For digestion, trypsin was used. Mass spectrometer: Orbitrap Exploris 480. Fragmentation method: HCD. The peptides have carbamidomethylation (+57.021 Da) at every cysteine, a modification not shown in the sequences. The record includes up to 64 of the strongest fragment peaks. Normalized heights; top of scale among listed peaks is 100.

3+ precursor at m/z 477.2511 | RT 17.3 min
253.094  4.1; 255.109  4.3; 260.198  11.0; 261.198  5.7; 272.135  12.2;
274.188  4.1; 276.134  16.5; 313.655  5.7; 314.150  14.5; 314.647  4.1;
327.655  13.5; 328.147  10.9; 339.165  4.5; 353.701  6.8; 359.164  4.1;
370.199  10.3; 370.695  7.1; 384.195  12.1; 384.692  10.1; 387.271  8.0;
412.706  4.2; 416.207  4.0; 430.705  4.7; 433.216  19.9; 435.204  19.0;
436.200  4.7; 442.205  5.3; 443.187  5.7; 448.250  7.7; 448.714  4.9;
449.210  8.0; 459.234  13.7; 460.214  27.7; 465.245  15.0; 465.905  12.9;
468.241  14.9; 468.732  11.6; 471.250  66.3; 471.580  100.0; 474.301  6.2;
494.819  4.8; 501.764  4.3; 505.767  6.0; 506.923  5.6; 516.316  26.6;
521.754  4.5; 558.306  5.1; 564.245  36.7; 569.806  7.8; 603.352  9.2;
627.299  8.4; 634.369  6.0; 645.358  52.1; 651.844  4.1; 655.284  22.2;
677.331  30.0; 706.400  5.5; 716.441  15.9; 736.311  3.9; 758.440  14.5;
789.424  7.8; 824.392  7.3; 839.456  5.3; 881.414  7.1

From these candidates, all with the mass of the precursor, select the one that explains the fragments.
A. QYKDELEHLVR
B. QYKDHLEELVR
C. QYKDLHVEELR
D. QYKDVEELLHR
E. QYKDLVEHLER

B fits best. Ion matches (b and y): 5 for A, 8 for B, 4 for C, 3 for D and 3 for E.

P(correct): 0.99
Ion assignments: 274.188 -> y2, 387.271 -> y3, 516.316 -> y4, 645.358 -> y5, 758.440 -> y6, 448.250 -> y7^2, 505.767 -> y8^2, 569.806 -> y9^2, 655.284 -> b5-17, 327.655 -> b5-18^2, 328.147 -> b5-17^2, 384.195 -> b6-18^2, 384.692 -> b6-17^2, 448.714 -> b7-18^2, 449.210 -> b7-17^2, 471.250 -> precursor-18^3, 471.580 -> precursor-17^3, 253.094 -> int DH
Probably mixed in: AGFLEGCAK [z=2] - 276.134 -> b3, 435.204 -> y4, 564.245 -> y5, 677.331 -> y6, 824.392 -> y7, 881.414 -> y8